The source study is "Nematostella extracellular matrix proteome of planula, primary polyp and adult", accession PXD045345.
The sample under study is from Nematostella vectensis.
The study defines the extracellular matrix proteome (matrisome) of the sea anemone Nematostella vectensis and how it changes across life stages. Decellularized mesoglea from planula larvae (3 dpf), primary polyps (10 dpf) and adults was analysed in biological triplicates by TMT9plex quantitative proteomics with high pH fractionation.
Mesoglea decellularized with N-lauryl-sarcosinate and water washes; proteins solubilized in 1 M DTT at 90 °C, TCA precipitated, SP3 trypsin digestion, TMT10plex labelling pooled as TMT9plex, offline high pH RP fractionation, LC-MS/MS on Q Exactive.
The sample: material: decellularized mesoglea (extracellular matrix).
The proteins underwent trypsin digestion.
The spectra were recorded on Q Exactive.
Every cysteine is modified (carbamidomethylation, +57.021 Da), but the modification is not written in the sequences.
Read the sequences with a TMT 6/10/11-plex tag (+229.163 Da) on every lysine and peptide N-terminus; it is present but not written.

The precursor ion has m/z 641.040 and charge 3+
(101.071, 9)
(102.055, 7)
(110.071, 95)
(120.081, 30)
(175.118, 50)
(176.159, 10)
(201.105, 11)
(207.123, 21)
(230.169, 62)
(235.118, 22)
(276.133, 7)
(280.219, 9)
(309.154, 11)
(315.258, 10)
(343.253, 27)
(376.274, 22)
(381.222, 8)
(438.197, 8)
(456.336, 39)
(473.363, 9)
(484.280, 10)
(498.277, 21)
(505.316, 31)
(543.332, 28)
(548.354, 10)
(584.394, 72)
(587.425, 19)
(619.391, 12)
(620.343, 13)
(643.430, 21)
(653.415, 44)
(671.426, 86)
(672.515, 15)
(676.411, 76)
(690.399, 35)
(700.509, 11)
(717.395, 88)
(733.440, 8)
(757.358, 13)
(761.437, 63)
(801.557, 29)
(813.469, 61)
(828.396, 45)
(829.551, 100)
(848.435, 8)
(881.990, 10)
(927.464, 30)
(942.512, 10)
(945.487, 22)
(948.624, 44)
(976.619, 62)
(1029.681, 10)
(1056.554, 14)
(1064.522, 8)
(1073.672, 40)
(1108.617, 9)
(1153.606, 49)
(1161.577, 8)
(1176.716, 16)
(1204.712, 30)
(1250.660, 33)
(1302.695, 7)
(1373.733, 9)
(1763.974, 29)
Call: KIEFPMPDEK
Assignment confidence: secure, 99%
Mods: only the fixed ones
Molecular formula: C80[13C]12H148N15[15N]3O23S
Share of listed intensity explained: 36%
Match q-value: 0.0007
Protein match: Uncharacterized protein (NEMVEDRAFT_v1g49000, A7SB03)
Protein's organism: Nematostella vectensis
Order not fixed by the main ion series: none
Peak identities:
- 376.274: y1
- 505.316: y2
- 620.343: y3
- 717.395: y4
- 848.435: y5
- 945.487: y6
- 587.425: b1
- 700.509: b2
- 829.551: b3
- 976.619: b4
- 1073.672: b5
- 1204.712: b6
- 672.515: a2
- 801.557: a3
- 948.624: a4
- 1176.716: a6
- 102.055: immonium E
- 120.081: immonium F
- 230.169: whole tag